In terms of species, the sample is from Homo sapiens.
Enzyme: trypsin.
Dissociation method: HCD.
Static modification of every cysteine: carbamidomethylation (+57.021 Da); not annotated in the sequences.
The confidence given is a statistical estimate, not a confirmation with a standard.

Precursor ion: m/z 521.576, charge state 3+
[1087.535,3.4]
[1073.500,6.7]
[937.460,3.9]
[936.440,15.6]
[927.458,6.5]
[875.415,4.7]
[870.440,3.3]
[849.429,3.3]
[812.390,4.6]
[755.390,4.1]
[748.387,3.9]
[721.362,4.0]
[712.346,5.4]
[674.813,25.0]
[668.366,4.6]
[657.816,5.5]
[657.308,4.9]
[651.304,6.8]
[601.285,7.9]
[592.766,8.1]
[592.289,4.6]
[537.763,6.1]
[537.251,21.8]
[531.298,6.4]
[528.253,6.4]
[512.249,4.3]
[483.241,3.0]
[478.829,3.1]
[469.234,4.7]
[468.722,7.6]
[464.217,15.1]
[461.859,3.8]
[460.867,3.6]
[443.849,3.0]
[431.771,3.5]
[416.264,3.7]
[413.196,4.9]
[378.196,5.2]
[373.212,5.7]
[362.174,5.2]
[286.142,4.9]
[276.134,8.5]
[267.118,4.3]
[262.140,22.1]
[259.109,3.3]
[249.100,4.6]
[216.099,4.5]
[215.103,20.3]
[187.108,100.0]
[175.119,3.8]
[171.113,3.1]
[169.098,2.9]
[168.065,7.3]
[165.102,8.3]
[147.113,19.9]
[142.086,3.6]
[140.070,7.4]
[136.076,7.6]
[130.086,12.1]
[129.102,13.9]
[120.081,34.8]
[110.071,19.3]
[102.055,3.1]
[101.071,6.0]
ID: DVFQHSQSRTDDK - 0.99
Modifications: none | Monoisotopic mass: 1561.7121 Da | Bonds covered: 6 of 12
Explained peaks:
  101.071 imm. Q
  110.071 imm. H
  120.081 imm. F
  129.102 y1-H2O
  130.086 y1-NH3
  147.113 y1
  187.108 a2
  215.103 b2
  216.099 internal SQ
  262.140 y2
  276.134 internal FQ
  362.174 b3
  413.196 internal FQH
  468.722 y8++
  528.253 y9-H2O++
  537.251 y9++
  592.766 y10-NH3++
  601.285 y10++
  651.304 b11++
  674.813 y11++
  936.440 y8
  1073.500 y9